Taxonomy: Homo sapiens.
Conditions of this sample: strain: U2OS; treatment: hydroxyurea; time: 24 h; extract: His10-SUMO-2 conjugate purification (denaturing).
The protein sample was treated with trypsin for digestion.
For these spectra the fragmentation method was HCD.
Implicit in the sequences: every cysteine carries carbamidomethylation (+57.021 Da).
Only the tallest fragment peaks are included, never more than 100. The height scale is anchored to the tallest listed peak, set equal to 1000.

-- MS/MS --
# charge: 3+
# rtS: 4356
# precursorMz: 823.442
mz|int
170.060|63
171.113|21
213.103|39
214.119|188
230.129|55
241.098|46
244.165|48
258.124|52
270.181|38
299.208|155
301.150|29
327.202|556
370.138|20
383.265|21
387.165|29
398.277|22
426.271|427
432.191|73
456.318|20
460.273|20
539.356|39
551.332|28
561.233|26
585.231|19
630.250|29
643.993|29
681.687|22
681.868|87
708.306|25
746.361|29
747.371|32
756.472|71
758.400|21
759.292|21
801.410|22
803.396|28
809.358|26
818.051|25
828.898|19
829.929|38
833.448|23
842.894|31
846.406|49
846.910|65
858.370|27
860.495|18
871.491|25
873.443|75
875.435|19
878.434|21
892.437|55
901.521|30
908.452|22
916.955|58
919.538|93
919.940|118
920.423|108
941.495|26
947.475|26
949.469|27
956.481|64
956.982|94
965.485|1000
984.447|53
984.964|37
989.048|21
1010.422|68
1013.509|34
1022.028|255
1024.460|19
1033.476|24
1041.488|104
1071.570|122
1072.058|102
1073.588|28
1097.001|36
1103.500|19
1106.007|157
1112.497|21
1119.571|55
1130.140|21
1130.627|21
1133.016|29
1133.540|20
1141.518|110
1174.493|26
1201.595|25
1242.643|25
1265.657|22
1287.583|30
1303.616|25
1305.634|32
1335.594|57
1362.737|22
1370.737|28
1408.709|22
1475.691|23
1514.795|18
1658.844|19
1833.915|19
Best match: (carb)-LGLVIPSSGSGSGNQSIDRSGPLVK - 0.99
Chemical formula: C104H178N32O37
Calculated mass: 2467.3031 Da
Intensity explained: 54%
Protein match: Zinc finger and BTB domain-containing protein 21 (ZBTB21, Q9ULJ3)
Residues: 313-337
Organism: Homo sapiens
Stretches of unproven order: L1-G2, G11-S12, G13-I17, R19-G21, P22-K25
Ion assignments:
171.11 int(GL)
214.12 b2+
270.18 int(GLV)
299.21 a3+
327.20 b3+
383.27 int(GLVI)
387.17 int(SGNQ)
398.28 a4+
426.27 b4+
456.32 y4+
539.36 b5+
756.47 y7+
801.41 y16++
829.93 y17++
871.49 y8+
873.44 y18++
908.45 y19-NH3++
916.96 y19++
956.48 y20-H2O++
956.98 y20-H2O++ iso1
965.49 y20++
1013.51 y21-NH3++
1022.03 y21++
1071.57 y22++
1370.74 y13+
1514.80 y15+
1658.84 y17+